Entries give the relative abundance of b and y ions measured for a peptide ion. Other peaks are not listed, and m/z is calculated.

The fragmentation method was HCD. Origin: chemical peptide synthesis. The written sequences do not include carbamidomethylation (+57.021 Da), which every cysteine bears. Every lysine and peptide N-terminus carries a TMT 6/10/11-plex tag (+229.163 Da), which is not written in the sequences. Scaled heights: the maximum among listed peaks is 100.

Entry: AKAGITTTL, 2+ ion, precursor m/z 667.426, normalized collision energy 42
mass:132.102; rel_int:8; id:y1
mass:233.150; rel_int:29; id:y2
mass:301.207; rel_int:16; id:b1
mass:334.197; rel_int:2; id:y3
mass:393.766; rel_int:100; id:b4^2+
mass:450.308; rel_int:77; id:b5^2+
mass:500.831; rel_int:86; id:b6^2+
mass:551.355; rel_int:39; id:b7^2+
mass:601.879; rel_int:11; id:b8^2+
mass:658.465; rel_int:10; id:b2
mass:729.502; rel_int:9; id:b3
mass:786.524; rel_int:26; id:b4
mass:899.608; rel_int:13; id:b5
mass:1000.656; rel_int:7; id:b6
mass:1033.646; rel_int:3; id:y8
mass:1101.703; rel_int:1; id:b7

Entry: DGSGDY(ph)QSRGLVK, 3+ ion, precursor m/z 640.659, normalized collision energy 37
mass:345.197; rel_int:51; id:b1
mass:376.276; rel_int:62; id:y1
mass:401.279; rel_int:10; id:y5^2+
mass:402.219; rel_int:9; id:b2
mass:444.795; rel_int:12; id:y6^2+
mass:475.344; rel_int:41; id:y2
mass:489.251; rel_int:12; id:b3
mass:508.824; rel_int:3; id:y7^2+
mass:546.272; rel_int:8; id:b4
mass:588.428; rel_int:13; id:y3
mass:630.339; rel_int:100; id:y8^2+
mass:638.264; rel_int:23; id:b9^2+
mass:645.450; rel_int:57; id:y4
mass:661.299; rel_int:91; id:b5
mass:666.775; rel_int:7; id:b10^2+
mass:687.853; rel_int:3; id:y9^2+
mass:716.363; rel_int:10; id:y10^2+
mass:723.317; rel_int:9; id:b11^2+
mass:759.879; rel_int:9; id:y11^2+
mass:772.851; rel_int:13; id:b12^2+
mass:788.390; rel_int:45; id:y12^2+
mass:904.329; rel_int:10; id:b6
mass:1032.387; rel_int:5; id:b7
mass:1119.419; rel_int:2; id:b8

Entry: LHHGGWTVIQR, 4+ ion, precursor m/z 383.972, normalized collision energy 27
mass:175.119; rel_int:22; id:y1
mass:208.634; rel_int:8; id:y3^2+
mass:303.178; rel_int:37; id:y2
mass:306.503; rel_int:2; id:b6^3+
mass:309.190; rel_int:7; id:b3^2+
mass:337.700; rel_int:9; id:b4^2+
mass:343.254; rel_int:3; id:b1
mass:366.211; rel_int:19; id:b5^2+
mass:416.262; rel_int:100; id:y3
mass:430.243; rel_int:3; id:y7^2+
mass:459.251; rel_int:21; id:b6^2+
mass:480.313; rel_int:16; id:b2
mass:509.775; rel_int:19; id:b7^2+
mass:515.330; rel_int:10; id:y4
mass:559.309; rel_int:3; id:b8^2+
mass:617.372; rel_int:5; id:b3
mass:731.415; rel_int:2; id:b5

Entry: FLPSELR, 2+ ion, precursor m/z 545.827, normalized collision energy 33
mass:175.119; rel_int:39; id:y1
mass:288.203; rel_int:100; id:y2
mass:377.239; rel_int:26; id:b1
mass:490.323; rel_int:59; id:b2
mass:601.330; rel_int:25; id:y5
mass:674.407; rel_int:10; id:b4
mass:714.414; rel_int:14; id:y6
mass:803.450; rel_int:84; id:b5
mass:916.534; rel_int:11; id:b6

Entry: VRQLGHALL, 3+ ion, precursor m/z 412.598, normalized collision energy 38
mass:132.102; rel_int:4; id:y1
mass:245.186; rel_int:4; id:y2
mass:307.203; rel_int:3; id:b3^2+
mass:363.745; rel_int:2; id:b4^2+
mass:392.256; rel_int:57; id:b5^2+
mass:453.282; rel_int:1; id:y4
mass:460.785; rel_int:100; id:b6^2+
mass:485.340; rel_int:1; id:b2
mass:496.304; rel_int:17; id:b7^2+
mass:726.482; rel_int:2; id:b4
mass:783.504; rel_int:22; id:b5

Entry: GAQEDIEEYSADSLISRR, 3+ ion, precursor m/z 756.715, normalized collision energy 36
mass:175.119; rel_int:33; id:y1
mass:209.630; rel_int:2; id:y3^2+
mass:266.172; rel_int:3; id:y4^2+
mass:287.192; rel_int:5; id:b1
mass:322.714; rel_int:4; id:y5^2+
mass:331.220; rel_int:2; id:y2
mass:358.229; rel_int:12; id:b2
mass:366.230; rel_int:100; id:y6^2+
mass:418.252; rel_int:5; id:y3
mass:423.743; rel_int:4; id:y7^2+
mass:459.262; rel_int:3; id:y8^2+
mass:486.287; rel_int:17; id:b3
mass:502.778; rel_int:6; id:y9^2+
mass:531.336; rel_int:4; id:y4
mass:584.309; rel_int:19; id:y10^2+
mass:615.330; rel_int:14; id:b4
mass:644.420; rel_int:2; id:y5
mass:648.831; rel_int:13; id:y11^2+
mass:730.357; rel_int:95; id:b5
mass:769.894; rel_int:30; id:y13^2+
mass:827.408; rel_int:5; id:y14^2+
mass:843.441; rel_int:26; id:b6
mass:846.479; rel_int:4; id:y7
mass:891.929; rel_int:2; id:y15^2+
mass:917.516; rel_int:3; id:y8
mass:955.958; rel_int:2; id:y16^2+
mass:972.484; rel_int:28; id:b7
mass:991.477; rel_int:2; id:y17^2+
mass:1004.548; rel_int:5; id:y9
mass:1047.513; rel_int:12; id:b17^2+
mass:1101.526; rel_int:29; id:b8
mass:1167.612; rel_int:3; id:y10
mass:1264.589; rel_int:4; id:b9
mass:1296.654; rel_int:2; id:y11
mass:1351.621; rel_int:2; id:b10
mass:1425.697; rel_int:1; id:y12
mass:1537.686; rel_int:10; id:b12